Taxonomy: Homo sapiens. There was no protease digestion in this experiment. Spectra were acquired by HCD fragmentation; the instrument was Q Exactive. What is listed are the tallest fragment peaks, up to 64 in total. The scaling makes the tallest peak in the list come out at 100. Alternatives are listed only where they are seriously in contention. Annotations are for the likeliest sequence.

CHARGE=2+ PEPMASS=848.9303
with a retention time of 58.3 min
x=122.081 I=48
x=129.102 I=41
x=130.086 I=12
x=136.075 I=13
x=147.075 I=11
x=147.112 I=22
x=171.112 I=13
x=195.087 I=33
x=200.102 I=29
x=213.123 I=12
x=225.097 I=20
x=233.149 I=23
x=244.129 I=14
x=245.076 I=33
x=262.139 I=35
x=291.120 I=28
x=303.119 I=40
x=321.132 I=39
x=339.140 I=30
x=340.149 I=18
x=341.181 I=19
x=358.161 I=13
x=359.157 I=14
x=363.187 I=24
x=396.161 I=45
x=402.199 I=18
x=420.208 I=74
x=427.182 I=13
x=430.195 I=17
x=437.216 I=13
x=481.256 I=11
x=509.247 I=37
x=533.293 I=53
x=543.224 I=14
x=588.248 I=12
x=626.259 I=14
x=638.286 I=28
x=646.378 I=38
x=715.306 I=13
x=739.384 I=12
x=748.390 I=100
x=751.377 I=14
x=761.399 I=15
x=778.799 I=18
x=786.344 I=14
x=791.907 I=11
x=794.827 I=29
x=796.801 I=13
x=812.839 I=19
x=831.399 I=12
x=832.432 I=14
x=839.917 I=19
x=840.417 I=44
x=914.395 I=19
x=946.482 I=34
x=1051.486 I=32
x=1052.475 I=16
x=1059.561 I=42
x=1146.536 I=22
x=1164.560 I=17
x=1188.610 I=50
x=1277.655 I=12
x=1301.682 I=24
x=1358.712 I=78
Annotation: {"y1": 147.11, "y2": 262.14, "y3": 363.19, "y4": 420.21, "y5": 533.29, "y6": 646.38, "y7": 761.40, "y8": 832.43, "y9": 946.48, "y10": 1059.56, "y11": 1188.61, "y12": 1301.68, "y13": 1358.71, "y14(2+)": 748.39, "y15(2+)": 791.91, "b3": 339.14, "b4": 396.16, "b5": 509.25, "b6": 638.29, "b7": 751.38, "b10": 1051.49, "b11": 1164.56, "b12": 1277.66, "y1-H2O": 129.10, "y1-NH3": 130.09, "y2-H2O": 244.13, "y4-H2O": 402.20, "y14-H2O(2+)": 739.38, "b3-H2O": 321.13, "b11-H2O": 1146.54, "precursor-H2O(2+)": 839.92, "precursor-NH3(2+)": 840.42, "int. GL": 171.11, "int. HG": 195.09, "int. SH": 225.10, "int. HGLE": 437.22}
Hits:
1) NSHGLELNADILGTDK: near certain
Modified residues: none
Chemical formula: C71H117N21O27
Precursor mass error: +1.9 ppm
Matched intensity: 68%
Bonds covered: 15 of 15
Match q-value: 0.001
Protein match: Apolipoprotein B-100 (APOB, P04114)
Residues: 1620-1635
Neutral mass: 1695.846 Da
Residues the ladder does not order: none